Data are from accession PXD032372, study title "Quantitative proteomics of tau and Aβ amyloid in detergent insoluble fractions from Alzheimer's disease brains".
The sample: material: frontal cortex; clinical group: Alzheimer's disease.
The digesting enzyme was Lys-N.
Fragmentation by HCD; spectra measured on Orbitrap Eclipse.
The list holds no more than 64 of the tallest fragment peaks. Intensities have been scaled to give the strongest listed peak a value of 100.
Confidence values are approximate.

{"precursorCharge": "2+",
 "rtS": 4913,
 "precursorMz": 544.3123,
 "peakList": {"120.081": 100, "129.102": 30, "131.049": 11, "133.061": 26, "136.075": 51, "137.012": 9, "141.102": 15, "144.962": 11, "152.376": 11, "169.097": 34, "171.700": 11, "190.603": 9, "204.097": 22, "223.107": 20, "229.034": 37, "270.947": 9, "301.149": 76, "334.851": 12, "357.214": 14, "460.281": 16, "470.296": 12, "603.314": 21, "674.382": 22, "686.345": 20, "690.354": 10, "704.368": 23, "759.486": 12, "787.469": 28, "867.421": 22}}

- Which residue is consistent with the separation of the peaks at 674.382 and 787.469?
  Measured gap 113.087 versus residue mass 113.084: a match to leucine or isoleucine (L/I).

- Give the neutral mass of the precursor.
  Subtract 1.00728 from the m/z and multiply the result by 2: 1086.610 Da.

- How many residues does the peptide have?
  10 residues long.

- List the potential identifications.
  KDILFGIPAN
Estimated probability: 0.99

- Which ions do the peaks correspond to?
  imm. F 120.081; y1 133.061; PA-CO internal 141.102; PA internal 169.097; y2 204.097; y3 301.149; b3 357.214; b4 470.296; b6 674.382; b7 787.469